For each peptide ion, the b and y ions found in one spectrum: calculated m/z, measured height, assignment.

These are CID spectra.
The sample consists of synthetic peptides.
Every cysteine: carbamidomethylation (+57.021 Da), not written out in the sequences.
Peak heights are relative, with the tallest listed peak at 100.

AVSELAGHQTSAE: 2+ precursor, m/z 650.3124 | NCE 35
219.098 22 y(2)
306.130 32 y(3)
387.187 8 b(4)
400.680 2 y(8)^2
407.177 14 y(4)
497.751 20 b(10)^2
500.271 19 b(5)
535.236 8 y(5)
541.267 31 b(11)^2
565.260 54 y(11)^2
571.309 49 b(6)
576.786 75 b(12)^2
614.794 8 y(12)^2
628.330 22 b(7)
672.295 7 y(6)
729.316 68 y(7)
765.389 12 b(8)
800.353 47 y(8)
893.448 19 b(9)
913.437 14 y(9)
994.495 100 b(10)
1042.480 3 y(10)
1081.527 95 b(11)
1129.512 8 y(11)
1152.564 66 b(12)

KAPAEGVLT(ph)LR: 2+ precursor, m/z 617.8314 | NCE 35
175.119 1 y(1)
200.139 10 b(2)
249.140 4 b(5)^2
277.650 4 b(6)^2
288.203 53 y(2)
297.192 1 b(3)
341.188 2 y(5)^2
368.229 3 b(4)
369.699 4 y(6)^2
383.727 2 b(8)^2
434.220 6 y(7)^2
469.217 100 y(3)
474.234 3 b(9)^2
497.272 26 b(5)
518.265 82 y(9)^2
530.776 3 b(10)^2
554.293 58 b(6)
582.301 16 y(4)
653.362 11 b(7)
681.370 5 y(5)
738.391 25 y(6)
766.446 14 b(8)
867.434 7 y(7)
938.471 17 y(8)
947.460 4 b(9)
1035.523 39 y(9)
1060.544 8 b(10)
1106.561 12 y(10)

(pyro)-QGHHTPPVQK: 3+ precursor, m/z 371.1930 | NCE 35
147.113 14 y(1)
169.061 1 b(2)
222.093 11 b(4)^2
236.150 6 y(4)^2
272.617 31 b(5)^2
275.171 3 y(2)
284.676 100 y(5)^2
306.120 3 b(3)
321.143 3 b(6)^2
335.200 14 y(6)^2
374.240 2 y(3)
403.730 4 y(7)^2
419.204 12 b(8)^2
443.179 19 b(4)
471.293 53 y(4)
472.259 16 y(8)^2
483.233 17 b(9)^2
500.770 5 y(9)^2
544.226 19 b(5)
568.345 34 y(5)
669.393 1 y(6)
837.400 6 b(8)

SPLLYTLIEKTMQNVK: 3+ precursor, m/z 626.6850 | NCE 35
298.176 9 b(3)
411.260 9 b(4)
489.258 2 y(8)^2
545.800 6 y(9)^2
574.324 2 b(5)
602.342 4 y(10)^2
619.323 3 y(5)
652.866 14 y(11)^2
720.371 3 y(6)
734.397 100 y(12)^2
790.939 63 y(13)^2
847.482 51 y(14)^2
848.466 32 y(7)
896.008 3 y(15)^2
1030.582 1 b(9)

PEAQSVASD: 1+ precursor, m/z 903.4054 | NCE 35
298.140 36 b(3)
426.198 100 b(4)
478.214 5 y(5)
513.230 20 b(5)
606.273 11 y(6)
612.299 56 b(6)
677.310 19 y(7)
683.336 51 b(7)
770.368 34 b(8)
806.353 1 y(8)

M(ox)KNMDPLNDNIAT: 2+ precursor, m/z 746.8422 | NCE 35
276.138 2 b(2)
367.154 1 b(6)^2
390.181 2 b(3)
418.230 2 y(4)
521.221 7 b(4)
533.257 3 y(5)
538.231 1 b(9)^2
595.252 10 b(10)^2
636.248 71 b(5)
647.299 6 y(6)
651.794 62 b(11)^2
673.324 10 y(12)^2
687.313 100 b(12)^2
846.385 13 b(7)
857.436 60 y(8)
960.428 10 b(8)
972.463 9 y(9)
1075.455 6 b(9)
1103.504 2 y(10)
1189.498 4 b(10)
1217.547 4 y(11)
1302.582 6 b(11)

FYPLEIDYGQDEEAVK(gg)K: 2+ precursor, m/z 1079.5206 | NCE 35
389.251 6 y(2)
488.319 3 y(3)
559.356 5 y(4)
650.318 4 b(5)
688.399 3 y(5)
763.403 6 b(6)
817.441 7 y(6)
819.386 3 y(13)^2
878.429 4 b(7)
924.455 100 y(15)^2
932.468 7 y(7)
1005.986 3 y(16)^2
1006.468 2 b(16)^2
1041.493 5 b(8)
1060.527 3 y(8)
1117.548 25 y(9)
1226.573 1 b(10)
1280.612 22 y(10)
1341.600 2 b(11)
1395.639 26 y(11)
1508.723 14 y(12)
1599.685 1 b(13)
1637.765 5 y(13)
1670.722 1 b(14)
1750.849 1 y(14)
1769.791 3 b(15)
1847.902 2 y(15)

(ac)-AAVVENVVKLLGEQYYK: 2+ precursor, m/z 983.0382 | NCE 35
284.160 12 b(3)
310.176 6 y(2)
383.229 33 b(4)
473.239 11 y(3)
476.777 4 b(9)^2
507.269 2 y(8)^2
512.271 25 b(5)
533.319 5 b(10)^2
571.316 2 y(9)^2
589.861 3 b(11)^2
601.298 19 y(4)
618.372 7 b(12)^2
620.850 7 y(10)^2
626.314 24 b(6)
670.385 4 y(11)^2
682.893 10 b(13)^2
725.383 87 b(7)
727.406 25 y(12)^2
730.341 10 y(5)
746.922 2 b(14)^2
787.362 100 y(6)
791.927 16 y(13)^2
824.451 21 b(8)
828.454 20 b(15)^2
841.462 16 y(14)^2
890.996 12 y(15)^2
900.446 59 y(7)
909.985 18 b(16)^2
926.514 45 y(16)^2
952.546 15 b(9)
1013.530 51 y(8)
1065.630 32 b(10)
1141.625 53 y(9)
1178.714 31 b(11)
1235.736 3 b(12)
1240.694 52 y(10)
1339.762 14 y(11)
1364.778 4 b(13)
1453.805 18 y(12)
1492.837 1 b(14)
1582.848 20 y(13)
1655.900 6 b(15)
1681.916 12 y(14)
1818.964 2 b(16)